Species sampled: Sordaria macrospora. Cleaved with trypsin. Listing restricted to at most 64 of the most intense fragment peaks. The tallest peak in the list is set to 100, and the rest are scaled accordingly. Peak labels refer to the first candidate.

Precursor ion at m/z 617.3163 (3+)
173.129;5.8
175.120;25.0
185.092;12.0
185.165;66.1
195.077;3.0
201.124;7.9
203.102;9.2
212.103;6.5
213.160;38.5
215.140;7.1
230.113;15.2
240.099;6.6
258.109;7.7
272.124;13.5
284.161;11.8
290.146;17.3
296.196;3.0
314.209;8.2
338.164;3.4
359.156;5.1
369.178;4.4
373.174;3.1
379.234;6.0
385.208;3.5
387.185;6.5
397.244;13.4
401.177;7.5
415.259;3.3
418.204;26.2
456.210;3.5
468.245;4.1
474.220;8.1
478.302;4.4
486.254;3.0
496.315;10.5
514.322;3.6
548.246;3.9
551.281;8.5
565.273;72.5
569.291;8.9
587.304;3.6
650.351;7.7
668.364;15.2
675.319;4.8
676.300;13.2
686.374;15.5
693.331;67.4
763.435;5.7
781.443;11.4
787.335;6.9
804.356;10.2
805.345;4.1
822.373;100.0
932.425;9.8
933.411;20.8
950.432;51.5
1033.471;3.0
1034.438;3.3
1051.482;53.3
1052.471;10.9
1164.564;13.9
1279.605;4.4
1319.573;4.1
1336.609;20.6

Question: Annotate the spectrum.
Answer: 175.12: y1 | 290.15: y2 | 418.20: y3 | 565.27: y4 | 693.33: y5 | 822.37: y6 | 950.43: y7 | 1051.48: y8 | 1164.56: y9 | 1336.61: y11 | 213.16: b2 | 314.21: b3 | 415.26: b4 | 514.32: b5 | 686.37: b7 | 401.18: y3-NH3 | 548.25: y4-NH3 | 675.32: y5-H2O | 676.30: y5-NH3 | 338.16: y5-H2O++ | 804.36: y6-H2O | 805.35: y6-NH3 | 932.43: y7-H2O | 933.41: y7-NH3 | 1033.47: y8-H2O | 296.20: b3-H2O | 397.24: b4-H2O | 496.32: b5-H2O | 668.36: b7-H2O | 781.44: b8-H2O | 185.17: a2 | 173.13: internal TV-CO | 185.09: internal TT-H2O | 201.12: internal TV | 203.10: internal TT | 212.10: internal TQ-H2O | 215.14: internal LT | 230.11: internal TQ | 240.10: internal QE-H2O | 258.11: internal QE | 272.12: internal VGD | 359.16: internal TQE | 373.17: internal TVGD | 385.21: internal VGDI | 387.19: internal GDIT

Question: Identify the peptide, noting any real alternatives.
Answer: VLTTVGDITQEQFQDR (high, 99%)

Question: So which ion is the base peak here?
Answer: m/z 822.373: y6, the last 6 residues (EQFQDR), charge 1+.

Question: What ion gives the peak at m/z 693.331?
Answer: The signal at m/z 693.331 corresponds to y5, namely the last 5 residues (QFQDR), charge 1+.

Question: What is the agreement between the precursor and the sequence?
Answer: By calculation the m/z is 617.3145, which means an error of +2.9 ppm.